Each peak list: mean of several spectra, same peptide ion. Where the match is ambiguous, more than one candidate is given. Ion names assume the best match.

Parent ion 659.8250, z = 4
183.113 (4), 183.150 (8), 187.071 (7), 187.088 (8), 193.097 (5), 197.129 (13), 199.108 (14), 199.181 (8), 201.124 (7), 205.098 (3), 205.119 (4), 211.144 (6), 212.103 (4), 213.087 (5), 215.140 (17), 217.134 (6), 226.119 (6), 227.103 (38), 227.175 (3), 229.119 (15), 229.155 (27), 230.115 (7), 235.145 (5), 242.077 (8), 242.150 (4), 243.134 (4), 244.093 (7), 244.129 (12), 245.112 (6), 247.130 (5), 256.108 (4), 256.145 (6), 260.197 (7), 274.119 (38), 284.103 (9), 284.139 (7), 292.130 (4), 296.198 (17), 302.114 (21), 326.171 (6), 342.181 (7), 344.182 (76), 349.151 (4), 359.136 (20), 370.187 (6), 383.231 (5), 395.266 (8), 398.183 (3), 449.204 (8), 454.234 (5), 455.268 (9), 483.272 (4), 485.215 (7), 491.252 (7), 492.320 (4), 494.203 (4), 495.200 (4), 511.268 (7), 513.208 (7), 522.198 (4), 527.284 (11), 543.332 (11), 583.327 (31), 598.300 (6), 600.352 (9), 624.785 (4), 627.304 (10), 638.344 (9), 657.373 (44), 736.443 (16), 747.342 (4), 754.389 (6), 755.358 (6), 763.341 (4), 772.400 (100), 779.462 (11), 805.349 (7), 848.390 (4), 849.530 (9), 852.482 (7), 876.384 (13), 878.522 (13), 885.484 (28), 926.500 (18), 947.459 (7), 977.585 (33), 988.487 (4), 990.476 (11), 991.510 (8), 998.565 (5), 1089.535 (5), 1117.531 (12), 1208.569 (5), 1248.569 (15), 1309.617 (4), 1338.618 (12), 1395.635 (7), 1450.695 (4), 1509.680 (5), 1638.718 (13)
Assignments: 212.10 GGP internal; 244.09 GGE internal; 260.20 y2; 274.12 a2; 284.10 b2-H2O; 302.11 b2; 349.15 GYQ internal; 359.14 b3; 398.18 GGPW internal; 494.20 a4; 522.20 b4; 543.33 y4; 583.33 y5-NH3; 600.35 y5; 624.79 b10^2; 657.37 y6; 754.39 y7-H2O; 763.34 b6; 772.40 y7; 885.48 y8; 990.48 b8; 998.57 y9; 1248.57 b10; 1395.64 b11; 1509.68 b13; 1638.72 b14
Peptide call: DWGYQLAREEFGGELIDGGPWLK, 99%
Formula: C122H174N30O36
Calculated mass: 2635.2707 Da
Explained intensity: 37%
Organism: Escherichia coli

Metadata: Species: Escherichia coli. The experiment used HCD for fragmentation.